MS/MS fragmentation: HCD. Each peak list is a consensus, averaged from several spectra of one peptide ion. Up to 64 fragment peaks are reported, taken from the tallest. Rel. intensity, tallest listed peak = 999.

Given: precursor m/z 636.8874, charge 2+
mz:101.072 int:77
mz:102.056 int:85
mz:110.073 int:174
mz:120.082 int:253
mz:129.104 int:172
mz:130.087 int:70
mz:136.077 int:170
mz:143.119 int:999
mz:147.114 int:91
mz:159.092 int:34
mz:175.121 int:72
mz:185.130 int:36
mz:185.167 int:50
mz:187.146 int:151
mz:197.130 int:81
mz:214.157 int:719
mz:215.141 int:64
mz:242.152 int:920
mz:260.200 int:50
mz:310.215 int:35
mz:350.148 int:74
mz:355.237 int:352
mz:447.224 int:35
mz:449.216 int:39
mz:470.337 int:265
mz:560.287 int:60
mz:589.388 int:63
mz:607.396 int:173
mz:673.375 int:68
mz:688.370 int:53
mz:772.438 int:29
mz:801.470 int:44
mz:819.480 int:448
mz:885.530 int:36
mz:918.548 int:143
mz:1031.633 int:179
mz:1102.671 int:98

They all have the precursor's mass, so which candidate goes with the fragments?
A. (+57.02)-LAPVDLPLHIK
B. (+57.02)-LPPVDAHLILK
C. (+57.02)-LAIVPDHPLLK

Pick C, (+57.02)-LAIVPDHPLLK.

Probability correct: 99%
Assignments: immonium H (110.073), y1-H2O (129.104), y1-NH3 (130.087), a1 (143.119), y1 (147.114), int. AI (185.130), int. VP (197.130), a2 (214.157), b2 (242.152), y2 (260.200), int. IVP (310.215), int. PDH (350.148), b3 (355.237), int. VPDH (449.216), y4 (470.337), int. PDHPL (560.287), y5 (607.396), int. PDHPLL (673.375), y7-H2O (801.470), y7 (819.480), y8 (918.548), y9 (1031.633), y10 (1102.671)